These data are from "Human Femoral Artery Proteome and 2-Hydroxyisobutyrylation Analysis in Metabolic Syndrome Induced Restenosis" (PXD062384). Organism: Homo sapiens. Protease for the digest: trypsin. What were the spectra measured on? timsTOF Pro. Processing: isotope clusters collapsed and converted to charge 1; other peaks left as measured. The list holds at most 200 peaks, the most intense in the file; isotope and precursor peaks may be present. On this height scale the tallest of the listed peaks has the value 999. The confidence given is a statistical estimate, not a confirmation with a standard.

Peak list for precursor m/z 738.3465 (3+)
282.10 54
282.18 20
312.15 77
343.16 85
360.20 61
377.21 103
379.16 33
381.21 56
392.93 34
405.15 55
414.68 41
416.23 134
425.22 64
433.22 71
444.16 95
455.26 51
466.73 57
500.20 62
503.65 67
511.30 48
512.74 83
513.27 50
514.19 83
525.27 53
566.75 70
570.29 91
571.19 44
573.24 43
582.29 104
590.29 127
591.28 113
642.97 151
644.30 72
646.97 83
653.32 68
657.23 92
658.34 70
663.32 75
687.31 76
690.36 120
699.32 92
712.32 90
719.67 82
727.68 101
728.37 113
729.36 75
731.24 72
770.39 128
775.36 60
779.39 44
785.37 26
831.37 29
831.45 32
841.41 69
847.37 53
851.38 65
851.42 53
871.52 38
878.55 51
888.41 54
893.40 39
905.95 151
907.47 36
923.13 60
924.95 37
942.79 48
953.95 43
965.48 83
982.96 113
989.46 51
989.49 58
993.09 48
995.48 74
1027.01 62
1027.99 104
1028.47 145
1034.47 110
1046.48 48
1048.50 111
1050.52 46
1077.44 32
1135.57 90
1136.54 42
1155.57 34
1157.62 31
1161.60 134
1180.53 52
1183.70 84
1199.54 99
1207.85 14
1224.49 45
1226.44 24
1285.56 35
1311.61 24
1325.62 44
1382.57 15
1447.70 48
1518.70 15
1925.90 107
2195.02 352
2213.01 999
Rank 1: GTEDELDKYSEDLKDAQEK (high, 90%)
Calculated monoisotopic mass: 2212.0019 Da
Mass error: +7.1 ppm
Bonds covered: 7 of 18
Protein: Isoform 2 of Tropomyosin alpha-4 chain (TPM4, P67936-2)
Measured neutral mass: 2212.018 Da
Residues whose order the peaks leave open: G1-T2, L6-K8, Y9-D12, L13-K14, D15-K19
Explained peaks:
* 416.23 = y7++
* 514.19 = b5-H2O
* 590.29 = y5
* 663.32 = y11++
* 831.45 = y7
* 841.41 = y14++
* 888.41 = b8
* 905.95 = y15++
* 1027.99 = y17++
* 1325.62 = y11
* 1382.57 = b12
* 1925.90 = y16
* 2213.01 = parent